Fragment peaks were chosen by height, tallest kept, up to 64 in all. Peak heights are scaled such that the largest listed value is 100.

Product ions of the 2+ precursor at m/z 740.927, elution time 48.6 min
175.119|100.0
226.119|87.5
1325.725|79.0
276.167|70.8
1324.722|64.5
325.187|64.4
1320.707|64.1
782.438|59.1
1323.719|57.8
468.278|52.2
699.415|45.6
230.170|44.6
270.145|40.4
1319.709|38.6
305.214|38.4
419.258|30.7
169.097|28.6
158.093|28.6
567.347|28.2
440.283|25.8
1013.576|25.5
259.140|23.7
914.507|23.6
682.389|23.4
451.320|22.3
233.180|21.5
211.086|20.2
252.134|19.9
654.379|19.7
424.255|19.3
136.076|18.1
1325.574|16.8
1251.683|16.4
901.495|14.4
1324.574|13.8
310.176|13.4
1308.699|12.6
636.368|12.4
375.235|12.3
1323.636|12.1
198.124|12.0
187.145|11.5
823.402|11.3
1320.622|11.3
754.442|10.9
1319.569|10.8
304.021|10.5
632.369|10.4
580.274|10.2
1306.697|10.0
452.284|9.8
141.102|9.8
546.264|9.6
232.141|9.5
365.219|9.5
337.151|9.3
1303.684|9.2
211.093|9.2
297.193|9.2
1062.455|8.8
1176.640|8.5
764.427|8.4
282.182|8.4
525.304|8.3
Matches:
1) [TMTpro]-YVSQPQVVTR | 0.99
PTMs: a TMTpro tag on the N-terminus | Formula: C60[13C]7H110N16[15N]2O19 | Monoisotopic mass: 1479.8370 Da | Bonds covered: 7 of 9 | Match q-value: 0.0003 | Order not fixed by the main ion series: P5-V7
Annotation: y1+ 175.119; y2+ 276.167; internal PQV 325.187; b4+ 782.438; b1+ 468.278; y6+ 699.415; intact tag 305.214; y1-NH3+ 158.093; b2+ 567.347; a1+ 440.283; y9+ 1013.576; y2-NH3+ 259.140; y8+ 914.507; y6-NH3+ 682.389; b3+ 654.379; internal PQVV 424.255; Imm-Y 136.076; b3-H2O+ 636.368; y3+ 375.235; a4+ 754.442; b4-H2O+ 764.427; internal PQVVT 525.304

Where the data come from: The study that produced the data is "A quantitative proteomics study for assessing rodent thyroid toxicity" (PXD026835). Organism: Rattus norvegicus. The sample: strain: Wistar (RjHan:WI), male; material: liver; fraction: 1. Enzyme: trypsin. Precursors were fragmented using HCD; instrument: Q Exactive HF.